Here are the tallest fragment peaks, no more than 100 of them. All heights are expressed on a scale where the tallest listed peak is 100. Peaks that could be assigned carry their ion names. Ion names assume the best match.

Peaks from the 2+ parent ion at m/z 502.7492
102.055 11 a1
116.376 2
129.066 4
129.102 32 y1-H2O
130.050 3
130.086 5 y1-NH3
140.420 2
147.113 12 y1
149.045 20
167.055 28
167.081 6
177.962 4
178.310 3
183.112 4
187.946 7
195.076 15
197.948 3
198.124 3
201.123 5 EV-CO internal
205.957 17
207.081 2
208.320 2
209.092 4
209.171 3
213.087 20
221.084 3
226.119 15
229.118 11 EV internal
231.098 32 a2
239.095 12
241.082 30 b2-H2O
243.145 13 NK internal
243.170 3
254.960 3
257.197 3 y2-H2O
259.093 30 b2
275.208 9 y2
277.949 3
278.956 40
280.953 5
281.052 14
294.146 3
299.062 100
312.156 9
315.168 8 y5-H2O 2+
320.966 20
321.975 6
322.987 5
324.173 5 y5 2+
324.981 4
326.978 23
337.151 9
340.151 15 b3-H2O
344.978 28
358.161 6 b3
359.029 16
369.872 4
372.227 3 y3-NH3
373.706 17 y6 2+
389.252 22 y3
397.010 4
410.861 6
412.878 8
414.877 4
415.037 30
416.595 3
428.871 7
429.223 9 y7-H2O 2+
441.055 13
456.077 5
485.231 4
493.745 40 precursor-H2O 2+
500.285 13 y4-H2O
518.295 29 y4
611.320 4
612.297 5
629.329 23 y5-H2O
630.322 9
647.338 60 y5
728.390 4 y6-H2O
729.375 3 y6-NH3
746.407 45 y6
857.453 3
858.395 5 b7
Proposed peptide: EEVEENKK
Match confidence: 0.99
Modifications: none
Molecular formula: C41H69N11O18
Calculated monoisotopic mass: 1003.4822 Da
Cleavages seen: 6 of 7
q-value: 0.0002
Protein: Bromodomain-containing protein 4 (BRD4, O60885)
Protein positions: 555-562
Organism: Homo sapiens
Neutral mass: 1003.484 Da
Residues the ladder does not order: none

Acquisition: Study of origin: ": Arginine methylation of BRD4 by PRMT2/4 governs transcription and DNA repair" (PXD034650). Taxonomy: Homo sapiens. Sample details: strain: HEK293T; material: Myc-BRD4 immunoprecipitate gel band; genotype: overexpression of Myc-BRD4. Proteins were subjected to digestion with trypsin. Note that the data were acquired on Orbitrap Fusion Lumos with HCD fragmentation.